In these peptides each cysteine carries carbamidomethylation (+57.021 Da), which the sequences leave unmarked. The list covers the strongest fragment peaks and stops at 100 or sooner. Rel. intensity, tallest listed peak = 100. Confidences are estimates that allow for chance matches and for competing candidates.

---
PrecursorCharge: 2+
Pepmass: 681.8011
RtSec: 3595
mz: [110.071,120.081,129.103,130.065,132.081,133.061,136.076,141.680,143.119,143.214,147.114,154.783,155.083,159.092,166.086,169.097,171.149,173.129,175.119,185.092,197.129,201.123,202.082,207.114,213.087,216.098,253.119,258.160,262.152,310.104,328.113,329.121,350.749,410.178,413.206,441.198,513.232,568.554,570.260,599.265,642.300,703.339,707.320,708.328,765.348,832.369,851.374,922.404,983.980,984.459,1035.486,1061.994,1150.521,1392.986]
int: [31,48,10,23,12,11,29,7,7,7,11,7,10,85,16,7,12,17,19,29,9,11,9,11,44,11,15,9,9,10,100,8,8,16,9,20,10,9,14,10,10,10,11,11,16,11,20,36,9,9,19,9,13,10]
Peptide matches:
1. DPDLASGHGPYSF	99%
Modified residues: none; Monoisotopic mass: 1361.5888 Da; Intensity explained: 55%; Cleavages seen: 10 of 12; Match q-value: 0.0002; Protein match: Cadherin-16 (CDH16, O75309); Organism: Homo sapiens; Measured neutral mass: 1361.588 Da; Cleavage: one end was not made by the enzyme; Residues whose order the peaks leave open: D1-P2, P10-Y11
Fragment ions:
110.071 imm. H
120.081 imm. F
136.076 imm. Y
155.083 int. GP
166.086 y(1)
185.092 a(2)
213.087 b(2)
216.098 int. ASG
253.119 y(2)
310.104 b(3)-H2O
328.113 b(3)
413.206 a(4)
441.198 b(4)
513.232 y(4)
570.260 y(5)
599.265 b(6)
707.320 y(6)
832.369 b(9)-H2O
851.374 y(8)
922.404 y(9)
1035.486 y(10)
1150.521 y(11)

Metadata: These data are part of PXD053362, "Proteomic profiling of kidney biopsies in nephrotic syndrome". The sample derives from Homo sapiens. Conditions of this sample: material: laser-microdissected kidney biopsy tissue (FFPE); clinical group: idiopathic nephrotic syndrome. Digestion was done with trypsin. Spectra from Orbitrap Exploris 480, fragmentation method HCD.